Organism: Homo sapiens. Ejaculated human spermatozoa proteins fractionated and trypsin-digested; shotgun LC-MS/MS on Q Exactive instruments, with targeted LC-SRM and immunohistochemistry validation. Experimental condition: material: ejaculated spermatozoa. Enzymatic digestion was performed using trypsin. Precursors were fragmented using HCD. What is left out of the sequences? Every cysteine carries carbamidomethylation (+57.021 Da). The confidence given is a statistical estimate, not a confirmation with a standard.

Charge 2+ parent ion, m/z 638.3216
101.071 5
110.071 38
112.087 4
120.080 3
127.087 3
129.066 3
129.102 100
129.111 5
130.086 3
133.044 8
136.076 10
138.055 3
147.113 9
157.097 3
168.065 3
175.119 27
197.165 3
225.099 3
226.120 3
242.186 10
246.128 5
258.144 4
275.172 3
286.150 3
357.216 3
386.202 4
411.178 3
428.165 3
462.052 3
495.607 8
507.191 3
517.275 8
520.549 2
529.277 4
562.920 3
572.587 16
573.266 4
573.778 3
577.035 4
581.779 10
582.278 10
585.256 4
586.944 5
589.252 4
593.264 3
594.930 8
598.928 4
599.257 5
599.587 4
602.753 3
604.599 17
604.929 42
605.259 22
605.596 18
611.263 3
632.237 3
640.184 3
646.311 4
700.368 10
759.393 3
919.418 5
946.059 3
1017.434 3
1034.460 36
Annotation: y(1) +K = 147.11 | y(2) +Q = 275.17 | y(4) +NQ = 517.28 | y(5) +E = 646.31 | y(6) +L = 759.39 | y(7) +C = 919.42 | y(8) +D = 1034.46 | y(9) 2+ +K = 581.78 | b(2) +LK = 242.19 | b(3) +D = 357.22 | y(1)-H2O = 129.10 | y(1)-NH3 = 130.09 | y(2)-NH3 = 258.14 | y(3)-NH3 = 386.20 | y(8)-NH3 = 1017.43 | y(9)-NH3 2+ = 573.27 | imm(Q) = 101.07 | imm(C(cam)) = 133.04 | y(9) 2+ isotope = 582.28
Candidate peptides:
- LKDCLENQQK: confident
Modified residues: only the fixed ones | Calculated monoisotopic mass: 1274.6289 Da | Precursor error: -0.2 ppm | Backbone bonds with an ion: 8 of 9